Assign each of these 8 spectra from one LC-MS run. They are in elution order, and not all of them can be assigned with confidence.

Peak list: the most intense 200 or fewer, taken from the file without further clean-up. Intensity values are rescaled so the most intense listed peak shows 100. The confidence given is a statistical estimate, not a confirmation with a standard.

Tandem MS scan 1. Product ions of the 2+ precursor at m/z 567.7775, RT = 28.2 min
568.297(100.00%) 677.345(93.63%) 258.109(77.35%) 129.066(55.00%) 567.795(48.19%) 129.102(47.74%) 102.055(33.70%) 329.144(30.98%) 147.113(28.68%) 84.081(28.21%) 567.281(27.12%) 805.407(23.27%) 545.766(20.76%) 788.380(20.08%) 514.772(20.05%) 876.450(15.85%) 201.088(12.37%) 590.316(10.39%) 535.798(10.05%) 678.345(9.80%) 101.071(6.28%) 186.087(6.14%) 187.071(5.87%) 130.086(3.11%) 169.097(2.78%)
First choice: AGEAQSSDAAVK via the M+1 peak
Conf.: secure, 99%
Could also be: n/a
Interpreted peaks: 84.081 [K-NH3 immonium] | 101.071 [a2] | 102.055 [E immonium] | 129.066 [b2] | 129.102 [y1-H2O] | 130.086 [y1-NH3] | 147.113 [y1] | 187.071 [GE internal] | 201.088 [EA internal] | 258.109 [b3] | 329.144 [b4] | 590.316 [y6] | 677.345 [y7] | 678.345 [y7 M+1] | 788.380 [y8-NH3] | 805.407 [y8] | 876.450 [y9]

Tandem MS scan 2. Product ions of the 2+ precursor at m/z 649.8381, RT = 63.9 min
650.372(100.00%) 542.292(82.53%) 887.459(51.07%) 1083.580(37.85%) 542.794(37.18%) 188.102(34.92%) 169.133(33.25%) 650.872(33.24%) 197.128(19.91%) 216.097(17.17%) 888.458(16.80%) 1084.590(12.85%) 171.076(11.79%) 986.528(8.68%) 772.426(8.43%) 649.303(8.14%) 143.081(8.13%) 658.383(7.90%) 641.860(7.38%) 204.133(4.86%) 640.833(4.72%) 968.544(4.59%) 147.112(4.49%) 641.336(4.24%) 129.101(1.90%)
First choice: NTPVN[+0.9840]NGGIGQVK
Conf.: favoured, 65%
Could also be: NTPVNN[+0.9840]GGIGQVK, outside chance, 30%
Interpreted peaks for the leading candidate: 129.101 [y1-H2O] | 147.112 [y1] | 169.133 [PV-CO internal] | 188.102 [a2] | 197.128 [PV internal] | 216.097 [b2] | 542.292 [y11^2+] | 542.794 [y11^2+ M+1] | 640.833 [parent-H2O^2+] | 641.336 [parent-H2O^2+ M+1] | 658.383 [y7] | 772.426 [y8] | 887.459 [y9] | 888.458 [y9 M+1] | 986.528 [y10] | 1083.580 [y11] | 1084.590 [y11 M+1]

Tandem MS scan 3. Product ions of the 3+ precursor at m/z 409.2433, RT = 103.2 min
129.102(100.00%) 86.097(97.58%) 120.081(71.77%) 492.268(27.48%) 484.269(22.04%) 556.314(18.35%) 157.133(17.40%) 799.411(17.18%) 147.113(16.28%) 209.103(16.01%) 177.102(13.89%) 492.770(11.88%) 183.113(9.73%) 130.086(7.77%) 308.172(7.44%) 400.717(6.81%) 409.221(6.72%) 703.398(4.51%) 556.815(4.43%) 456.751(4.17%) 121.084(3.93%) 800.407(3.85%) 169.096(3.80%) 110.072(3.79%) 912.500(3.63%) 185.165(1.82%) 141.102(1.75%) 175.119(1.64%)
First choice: IKALSDRFFK via the M+1 peak
Conf.: secure, 99%
Could also be: n/a
Interpreted peaks: 86.097 [L/I immonium] | 120.081 [F immonium] | 121.084 [F immonium M+1] | 129.102 [y1-H2O] | 130.086 [y1-NH3] | 147.113 [y1] | 456.751 [y7^2+] | 492.268 [y8^2+] | 492.770 [y8^2+ M+1] | 556.314 [y9^2+] | 556.815 [y9^2+ M+1] | 799.411 [y6] | 800.407 [y6 M+1] | 912.500 [y7]

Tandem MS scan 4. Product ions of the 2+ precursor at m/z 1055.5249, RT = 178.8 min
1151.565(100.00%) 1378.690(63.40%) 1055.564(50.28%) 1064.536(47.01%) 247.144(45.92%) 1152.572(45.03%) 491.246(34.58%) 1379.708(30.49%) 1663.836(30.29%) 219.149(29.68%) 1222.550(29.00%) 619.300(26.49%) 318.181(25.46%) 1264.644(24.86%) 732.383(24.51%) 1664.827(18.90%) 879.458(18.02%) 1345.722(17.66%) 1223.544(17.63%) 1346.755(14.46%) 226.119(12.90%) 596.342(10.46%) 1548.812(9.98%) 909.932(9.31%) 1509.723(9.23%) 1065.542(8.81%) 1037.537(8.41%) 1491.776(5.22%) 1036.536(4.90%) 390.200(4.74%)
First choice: VFAEN[+0.9840]GINISGQFLQTNEK
Conf.: secure, 98%
Could also be: n/a
Interpreted peaks: 219.149 [a2] | 247.144 [b2] | 318.181 [b3] | 390.200 [y3] | 491.246 [y4] | 619.300 [y5] | 732.383 [y6] | 879.458 [y7] | 1064.536 [y9] | 1065.542 [y9 M+1] | 1151.565 [y10] | 1152.572 [y10 M+1] | 1264.644 [y11] | 1378.690 [b13] | 1491.776 [b14] | 1548.812 [y14] | 1663.836 [y15] | 1664.827 [y15 M+1]

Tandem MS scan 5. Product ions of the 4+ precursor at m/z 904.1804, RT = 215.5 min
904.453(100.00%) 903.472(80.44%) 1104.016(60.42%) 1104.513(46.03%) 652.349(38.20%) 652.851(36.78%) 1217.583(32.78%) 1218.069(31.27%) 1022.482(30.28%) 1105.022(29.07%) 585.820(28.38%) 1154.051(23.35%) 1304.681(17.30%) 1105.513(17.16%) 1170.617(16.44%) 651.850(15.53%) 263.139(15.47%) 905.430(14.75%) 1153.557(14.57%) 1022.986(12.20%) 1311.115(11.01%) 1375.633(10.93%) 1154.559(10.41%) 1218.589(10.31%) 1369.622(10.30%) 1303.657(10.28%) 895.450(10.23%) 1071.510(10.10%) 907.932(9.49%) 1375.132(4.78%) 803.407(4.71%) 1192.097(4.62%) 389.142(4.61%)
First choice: YVTC[+57.0215]LDLGAWGAVYTEGWDREVSPPEDKAEAK via the M+1 peak
Conf.: uncertain, 60%
Could also be: none of these, uncertain, 40%
Interpreted peaks: 263.139 [b2] | 1022.482 [y18^2+] | 1022.986 [y18^2+ M+1] | 1104.016 [y19^2+] | 1104.513 [y19^2+ M+1] | 1105.022 [y19^2+ M+2] | 1153.557 [y20^2+] | 1154.051 [y20^2+ M+1] | 1154.559 [y20^2+ M+2] | 1170.617 [y11] | 1217.583 [y22^2+]

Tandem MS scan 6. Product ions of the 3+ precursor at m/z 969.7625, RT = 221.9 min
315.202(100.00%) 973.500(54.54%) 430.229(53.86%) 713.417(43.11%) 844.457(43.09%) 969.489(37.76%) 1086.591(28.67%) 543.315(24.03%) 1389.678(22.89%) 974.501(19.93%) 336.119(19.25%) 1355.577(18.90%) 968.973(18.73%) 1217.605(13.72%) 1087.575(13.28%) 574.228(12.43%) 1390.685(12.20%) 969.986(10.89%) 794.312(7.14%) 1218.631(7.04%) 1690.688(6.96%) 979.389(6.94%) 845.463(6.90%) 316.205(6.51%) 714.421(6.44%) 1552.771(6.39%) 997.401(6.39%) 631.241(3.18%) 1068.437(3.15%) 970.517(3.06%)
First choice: QGSGN[+0.9840]FGYNAATGEYGDMIEMGILDPAK
Conf.: outside chance, 30%
Could also be: QGSGNFGYN[+0.9840]AATGEYGDMIEMGILDPAK, outside chance, 30%; Q[+0.9840]GSGNFGYNAATGEYGDMIEMGILDPAK, outside chance, 25%; none of these, outside chance, 15%
Interpreted peaks for the leading candidate: 315.202 [y3] | 316.205 [y3 M+1] | 336.119 [YGD internal] | 430.229 [y4] | 543.315 [y5] | 574.228 [b6-H2O] | 631.241 [b7-H2O] | 713.417 [y7] | 714.421 [y7 M+1] | 794.312 [b8-H2O] | 844.457 [y8] | 845.463 [y8 M+1] | 973.500 [y9] | 974.501 [y9 M+1] | 979.389 [b10-H2O] | 997.401 [b10] | 1068.437 [b11] | 1086.591 [y10] | 1389.678 [y13] | 1390.685 [y13 M+1]

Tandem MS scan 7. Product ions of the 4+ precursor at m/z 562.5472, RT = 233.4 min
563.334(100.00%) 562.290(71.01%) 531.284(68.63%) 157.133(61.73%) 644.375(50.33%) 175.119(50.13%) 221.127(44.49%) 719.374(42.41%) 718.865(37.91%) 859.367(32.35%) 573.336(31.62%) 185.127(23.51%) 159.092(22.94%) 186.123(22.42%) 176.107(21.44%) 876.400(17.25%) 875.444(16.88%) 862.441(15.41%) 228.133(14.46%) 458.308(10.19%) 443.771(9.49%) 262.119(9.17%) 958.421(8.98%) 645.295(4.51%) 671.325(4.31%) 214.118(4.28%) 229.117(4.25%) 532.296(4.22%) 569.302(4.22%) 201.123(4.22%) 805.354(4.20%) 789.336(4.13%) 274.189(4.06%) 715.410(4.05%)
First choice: TVDDIDAELKLFQNALEGVR via the M+1 peak
Conf.: uncertain, 50%
Could also be: TVEDIDGELKLFQNALEGVR via the M+1 peak, uncertain, 40%
Interpreted peaks for the leading candidate: 175.119 [y1] | 201.123 [b2] | 274.189 [y2] | 573.336 [y5] | 644.375 [y6] | 859.367 [b8]

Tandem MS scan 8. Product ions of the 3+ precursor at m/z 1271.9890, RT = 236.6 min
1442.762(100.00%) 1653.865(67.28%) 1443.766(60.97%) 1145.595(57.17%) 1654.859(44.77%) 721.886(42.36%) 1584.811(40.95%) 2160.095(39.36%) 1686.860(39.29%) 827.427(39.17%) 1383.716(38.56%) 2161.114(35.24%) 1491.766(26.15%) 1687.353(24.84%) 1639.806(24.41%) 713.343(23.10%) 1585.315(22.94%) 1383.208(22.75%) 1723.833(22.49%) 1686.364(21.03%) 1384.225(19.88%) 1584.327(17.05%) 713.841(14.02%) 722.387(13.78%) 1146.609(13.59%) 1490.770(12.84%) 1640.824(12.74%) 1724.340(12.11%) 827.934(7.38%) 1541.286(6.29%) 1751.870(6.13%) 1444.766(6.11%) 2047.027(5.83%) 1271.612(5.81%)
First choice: AGLAEGFSTTIWTRPSGSLLNPNPSLGAQMLQADLAK via the M+1 peak
Conf.: uncertain, 55%
Could also be: none of these, uncertain, 45%
Interpreted peaks: 721.886 [y14^2+] | 722.387 [y14^2+ M+1] | 827.427 [y16^2+] | 827.934 [y16^2+ M+1] | 1145.595 [y11] | 1383.208 [y26^2+] | 1383.716 [y26^2+ M+1] | 1384.225 [y26^2+ M+2] | 1442.762 [y14] | 1443.766 [y14 M+1] | 1444.766 [y14 M+2] | 1491.766 [b14] | 1584.327 [y30^2+] | 1584.811 [b31^2+] | 1585.315 [b31^2+ M+1] | 1639.806 [b32-H2O^2+] | 1653.865 [y16] | 1654.859 [y16 M+1] | 1686.364 [y32^2+] | 1686.860 [y32^2+ M+1] | 1687.353 [y32^2+ M+2] | 2160.095 [b21] | 2161.114 [b21 M+1]

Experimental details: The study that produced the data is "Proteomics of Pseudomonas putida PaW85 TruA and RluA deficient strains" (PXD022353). Organism(s): Pseudomonas putida KT2440. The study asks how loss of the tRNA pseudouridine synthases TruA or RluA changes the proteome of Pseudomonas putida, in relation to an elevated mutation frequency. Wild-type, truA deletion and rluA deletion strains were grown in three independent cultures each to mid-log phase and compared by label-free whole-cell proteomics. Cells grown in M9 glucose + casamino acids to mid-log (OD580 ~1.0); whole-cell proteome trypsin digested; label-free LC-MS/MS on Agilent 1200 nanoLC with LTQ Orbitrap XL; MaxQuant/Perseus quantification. Proteins were digested with trypsin. Instrument for these spectra: LTQ Orbitrap XL.